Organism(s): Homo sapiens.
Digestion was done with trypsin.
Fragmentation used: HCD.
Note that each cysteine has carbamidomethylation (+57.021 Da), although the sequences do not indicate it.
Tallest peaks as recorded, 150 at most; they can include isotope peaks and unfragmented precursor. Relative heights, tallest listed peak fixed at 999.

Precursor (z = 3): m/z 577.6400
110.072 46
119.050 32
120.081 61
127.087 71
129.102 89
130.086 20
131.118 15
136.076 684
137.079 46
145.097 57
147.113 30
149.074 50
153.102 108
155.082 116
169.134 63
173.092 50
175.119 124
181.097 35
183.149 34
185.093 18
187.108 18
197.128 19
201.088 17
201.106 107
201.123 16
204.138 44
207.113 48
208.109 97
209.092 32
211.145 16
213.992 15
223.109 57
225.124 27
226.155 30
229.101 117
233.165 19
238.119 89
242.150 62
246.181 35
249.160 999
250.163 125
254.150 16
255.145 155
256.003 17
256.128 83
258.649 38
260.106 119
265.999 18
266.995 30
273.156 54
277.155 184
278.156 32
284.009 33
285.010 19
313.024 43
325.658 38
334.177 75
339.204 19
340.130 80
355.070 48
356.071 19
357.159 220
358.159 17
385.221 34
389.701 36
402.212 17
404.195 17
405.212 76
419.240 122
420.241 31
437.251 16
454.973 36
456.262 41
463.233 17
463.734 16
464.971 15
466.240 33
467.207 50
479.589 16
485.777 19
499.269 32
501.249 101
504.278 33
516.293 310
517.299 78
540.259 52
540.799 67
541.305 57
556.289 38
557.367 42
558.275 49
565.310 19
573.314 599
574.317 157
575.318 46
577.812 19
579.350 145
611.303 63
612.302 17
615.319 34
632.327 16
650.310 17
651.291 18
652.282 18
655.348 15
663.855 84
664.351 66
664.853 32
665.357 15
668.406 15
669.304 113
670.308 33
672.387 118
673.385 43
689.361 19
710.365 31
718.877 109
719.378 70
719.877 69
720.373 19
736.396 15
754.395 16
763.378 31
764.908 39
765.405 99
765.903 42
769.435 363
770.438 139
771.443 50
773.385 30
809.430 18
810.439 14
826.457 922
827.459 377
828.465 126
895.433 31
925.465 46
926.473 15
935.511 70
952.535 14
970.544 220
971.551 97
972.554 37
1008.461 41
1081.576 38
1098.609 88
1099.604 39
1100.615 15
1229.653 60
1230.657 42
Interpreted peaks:
y1	175.12
y3	419.24
y4	516.29
y4(2+)	258.65
y5	573.31
y6	672.39
y7	769.44
y7(2+)	385.22
y8	826.46
y11	1229.65
y12(2+)	663.86
b2	277.16
b3	405.21
y3-NH3	402.21
y4-NH3	499.27
y5-NH3	556.29
y8-NH3	809.43
a2	249.16
int GP-CO	127.09
int GP	155.08
int PV-CO	169.13
int PV	197.13
int IQ	242.15
int GPV	254.15
int IQP	339.20
int M[Oxidation]QK	404.20
int PM[Oxidation]QK	501.25
imm(F)	120.08
imm(Y)	136.08
imm(Y) 13C	137.08
a2 13C	250.16
b2 13C	278.16
y3 13C	420.24
y4 13C	517.30
y5 13C	574.32
y5 13C2	575.32
y6 13C	673.39
y7 13C	770.44
y7 13C2	771.44
y8-NH3 13C	810.44
y8 13C	827.46
y8 13C2	828.47
y11 13C	1230.66
Peptide: YIQPM[Oxidation]QKGPVGPPFR [99%]
Chemical formula: C80H123N21O20S
Calculated mass: 1729.8974 Da
Error: +0.4 ppm
Bonds covered: 10 of 14
Protein match: Collagen alpha-2(VIII) chain (COL8A2, P25067)
Taxon: Homo sapiens
Observed mass: 1729.898 Da